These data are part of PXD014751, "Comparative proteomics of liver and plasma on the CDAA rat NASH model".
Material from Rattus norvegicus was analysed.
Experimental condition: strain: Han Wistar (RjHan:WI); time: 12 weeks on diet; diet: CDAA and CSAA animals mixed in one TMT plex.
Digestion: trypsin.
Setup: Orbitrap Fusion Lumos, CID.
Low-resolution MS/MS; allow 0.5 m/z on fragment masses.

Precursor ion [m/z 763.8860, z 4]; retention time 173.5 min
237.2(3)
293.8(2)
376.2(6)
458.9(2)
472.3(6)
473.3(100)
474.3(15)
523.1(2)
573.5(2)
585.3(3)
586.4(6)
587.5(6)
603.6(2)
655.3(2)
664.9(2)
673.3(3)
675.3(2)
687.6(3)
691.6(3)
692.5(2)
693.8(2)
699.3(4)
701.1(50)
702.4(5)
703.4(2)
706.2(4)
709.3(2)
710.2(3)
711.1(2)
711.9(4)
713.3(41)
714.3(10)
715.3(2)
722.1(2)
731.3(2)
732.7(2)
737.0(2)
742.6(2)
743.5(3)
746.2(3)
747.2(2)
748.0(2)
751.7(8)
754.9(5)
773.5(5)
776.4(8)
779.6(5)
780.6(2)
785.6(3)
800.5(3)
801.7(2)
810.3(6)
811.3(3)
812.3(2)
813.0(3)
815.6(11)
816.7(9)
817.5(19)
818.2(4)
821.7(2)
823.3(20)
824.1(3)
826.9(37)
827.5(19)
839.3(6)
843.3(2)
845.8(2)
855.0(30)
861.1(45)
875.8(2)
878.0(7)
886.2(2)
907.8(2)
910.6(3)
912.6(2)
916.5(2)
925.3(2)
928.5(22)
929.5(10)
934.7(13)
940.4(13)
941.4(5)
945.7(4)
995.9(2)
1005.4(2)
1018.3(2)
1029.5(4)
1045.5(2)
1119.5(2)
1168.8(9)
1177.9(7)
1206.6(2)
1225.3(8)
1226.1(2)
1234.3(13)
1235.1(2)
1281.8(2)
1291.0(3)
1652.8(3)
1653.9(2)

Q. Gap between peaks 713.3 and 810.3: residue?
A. The gap is 97.0, which matches proline (P), residue mass 97.1.

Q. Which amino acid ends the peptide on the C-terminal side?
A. Lysine, i.e. K.

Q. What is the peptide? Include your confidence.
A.
1. (+42.01)-AEGERQPPPDSSEETPSATPTFIIPK(+229.16) 0.99

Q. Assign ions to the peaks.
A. y2 2+ = 237.2; y1 = 376.2; y2 = 473.3; y2 isotope = 474.3; y7 2+ = 523.1; y8 2+ = 573.5; b5 = 585.3; y3 = 586.4; y11 2+ = 701.1; b13 2+ = 711.9; b6 = 713.3; b6 isotope = 714.3; y12 2+ = 751.7; b14 2+ = 776.4; b7 = 810.3; b7 isotope = 811.3; b15 2+ = 826.9; b22-H2O 2+ = 1168.8; b11 = 1206.6; b23 2+ = 1234.3; b15 = 1652.8; b15 isotope = 1653.9

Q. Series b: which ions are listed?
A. b5, b6, b7, b11, b13, b14, b15 and b23.

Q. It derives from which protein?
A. Serine/threonine-protein phosphatase 2A activator (Ptpa, A0ABK0L0P6), residues 2 to 27.